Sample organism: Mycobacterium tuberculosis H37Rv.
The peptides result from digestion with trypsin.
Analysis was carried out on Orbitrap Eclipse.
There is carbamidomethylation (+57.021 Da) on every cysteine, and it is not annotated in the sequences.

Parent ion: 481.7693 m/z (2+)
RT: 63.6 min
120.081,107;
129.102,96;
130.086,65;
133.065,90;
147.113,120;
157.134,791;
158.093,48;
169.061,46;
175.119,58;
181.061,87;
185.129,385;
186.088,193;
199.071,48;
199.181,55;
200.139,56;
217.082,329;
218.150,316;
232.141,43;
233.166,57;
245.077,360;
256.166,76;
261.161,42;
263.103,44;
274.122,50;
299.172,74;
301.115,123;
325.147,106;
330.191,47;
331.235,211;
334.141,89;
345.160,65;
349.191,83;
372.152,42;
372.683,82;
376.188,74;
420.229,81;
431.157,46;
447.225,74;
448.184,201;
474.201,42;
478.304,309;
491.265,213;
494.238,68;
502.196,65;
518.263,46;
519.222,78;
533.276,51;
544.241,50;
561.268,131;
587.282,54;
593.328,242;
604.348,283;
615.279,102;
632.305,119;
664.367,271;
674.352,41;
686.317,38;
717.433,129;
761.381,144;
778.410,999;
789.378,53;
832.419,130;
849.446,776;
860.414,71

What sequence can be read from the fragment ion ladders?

Charge 2+ and m/z 481.7693 put the neutral mass of the precursor at 961.524 Da.

y fragments, read from the C-terminus, starting with one water and one proton (19.018):
y1 147.113: +128.095 = K
y2 218.150: +71.037 = A
y3 331.235: +113.085 = L/I
y4 478.304: +147.069 = F
y5 593.328: +115.024 = D
y6 664.367: +71.039 = A
y7 778.410: +114.043 = N
y8 849.446: +71.036 = A
Mass difference, last y ion to MH+: 113.09 = L/I

b series, N-terminal residue first, counted from a proton (1.007):
b2 185.129: +184.122 = a gap that may be A + L/I (this step gives no order)
b3 299.172: +114.043 = N
b ion 632.305: +333.133 = a gap that may be F + W, or M(+15.99) + W (this step gives no order)
Delta (MH+ - H2O - last b): 312.22 = possibly R + R

So the match is LANADFLAK, and its mass works out to 961.523 Da. Caveat: nothing in these steps tells L from I.

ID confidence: confident, 99%
Peaks accounted for:
120.081  imm. F
129.102  y1-H2O
130.086  y1-NH3
147.113  y1
157.134  a2
158.093  int(AN-CO)
185.129  b2
186.088  int(AN)
200.139  y2-H2O
218.150  y2
233.166  int(FL-CO)
261.161  int(FL)
263.103  int(DF)
299.172  b3
301.115  int(NAD)
331.235  y3
334.141  int(ADF)
372.152  int(ANAD)
376.188  int(DFL)
447.225  int(ADFL)
448.184  int(NADF)
478.304  y4
593.328  y5
615.279  b6-NH3
632.305  b6
664.367  y6
761.381  y7-NH3
778.410  y7
832.419  y8-NH3
849.446  y8
Another precursor seems to contribute: DEIIAAMAK, 2+, precursor 481.26. Ions: b2 245.077, y3 349.191, y4 420.229, y5 491.265, y6 604.348, y7 717.433